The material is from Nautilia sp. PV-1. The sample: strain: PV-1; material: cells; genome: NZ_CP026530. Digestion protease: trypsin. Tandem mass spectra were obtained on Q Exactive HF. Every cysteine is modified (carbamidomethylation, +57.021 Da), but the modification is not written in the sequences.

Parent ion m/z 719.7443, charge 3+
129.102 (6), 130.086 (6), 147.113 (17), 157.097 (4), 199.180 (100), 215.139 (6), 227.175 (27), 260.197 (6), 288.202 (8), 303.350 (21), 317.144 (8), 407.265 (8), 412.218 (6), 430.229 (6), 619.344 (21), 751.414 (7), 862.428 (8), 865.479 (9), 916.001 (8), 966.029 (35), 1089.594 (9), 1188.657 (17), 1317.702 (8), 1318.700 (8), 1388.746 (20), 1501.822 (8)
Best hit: IITTGGIIAEVVKNEPDFLK
Assignment confidence: 99%
Not ruled out: n/a
Modified residues: none | Molecular formula: C99H165N23O30 | Calculated mass: 2156.2093 Da | Mass error: +0.8 ppm | Protein match: Sec translocon accessory complex subunit YajC (yajC, B9L683)
Assigned peaks: 129.102 -> y1-H2O; 130.086 -> y1-NH3; 147.113 -> y1; 199.180 -> a2; 215.139 -> int(IT); 227.175 -> b2; 260.197 -> y2; 317.144 -> int(TTGG); 407.265 -> y3; 619.344 -> y5; 751.414 -> y13(2+); 862.428 -> y7; 966.029 -> y18(2+); 1089.594 -> y9; 1188.657 -> y10; 1317.702 -> y11; 1318.700 -> y11+i; 1388.746 -> y12; 1501.822 -> y13